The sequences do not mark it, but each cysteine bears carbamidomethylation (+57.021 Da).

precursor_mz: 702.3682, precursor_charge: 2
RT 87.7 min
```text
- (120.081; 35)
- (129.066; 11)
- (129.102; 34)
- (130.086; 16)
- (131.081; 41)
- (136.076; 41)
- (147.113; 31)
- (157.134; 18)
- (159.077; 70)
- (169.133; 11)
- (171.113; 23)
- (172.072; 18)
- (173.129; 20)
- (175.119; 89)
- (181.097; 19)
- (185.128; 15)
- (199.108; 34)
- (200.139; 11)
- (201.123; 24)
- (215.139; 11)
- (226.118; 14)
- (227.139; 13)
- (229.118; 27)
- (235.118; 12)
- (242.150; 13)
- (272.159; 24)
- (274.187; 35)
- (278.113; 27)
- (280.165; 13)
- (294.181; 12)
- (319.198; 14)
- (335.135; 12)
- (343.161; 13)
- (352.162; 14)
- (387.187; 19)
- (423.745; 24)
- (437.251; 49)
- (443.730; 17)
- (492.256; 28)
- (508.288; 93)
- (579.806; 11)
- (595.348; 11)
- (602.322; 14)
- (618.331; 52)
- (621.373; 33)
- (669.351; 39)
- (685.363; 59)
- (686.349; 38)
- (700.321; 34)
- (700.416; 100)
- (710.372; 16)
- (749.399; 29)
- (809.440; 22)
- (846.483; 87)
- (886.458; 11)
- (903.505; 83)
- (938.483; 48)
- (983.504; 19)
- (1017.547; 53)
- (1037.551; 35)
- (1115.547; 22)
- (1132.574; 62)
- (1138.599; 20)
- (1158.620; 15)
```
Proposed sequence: SALDNGPQIAYVR [99%]
Mods: none
Monoisotopic mass: 1402.7205 Da
Error: +1.0 ppm
Bond coverage: 10 of 12
Organism: Homo sapiens
Residues whose order the peaks leave open: S1-A2, P7-Q8
Peak assignments: 175.119 = y1; 274.187 = y2; 437.251 = y3; 508.288 = y4; 621.373 = y5; 846.483 = y7; 423.745 = y7^2; 903.505 = y8; 1017.547 = y9; 1132.574 = y10; 159.077 = b2; 272.159 = b3; 387.187 = b4; 1115.547 = y10-NH3; 131.081 = a2; 157.134 = int(AL-CO); 172.072 = int(NG); 185.128 = int(AL); 201.123 = int(LD-CO); 226.118 = int(PQ); 229.118 = int(LD); 242.150 = int(QI); 343.161 = int(LDN); 136.076 = imm. Y

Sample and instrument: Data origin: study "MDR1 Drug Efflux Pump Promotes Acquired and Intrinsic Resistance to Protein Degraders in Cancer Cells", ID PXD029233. The biological source of the sample is Homo sapiens. Recorded for this sample: strain: SUM159; material: cancer cells; resistance: MZ1-resistant; extract: total proteome. The sample was digested using trypsin. Fragment ions were generated by HCD.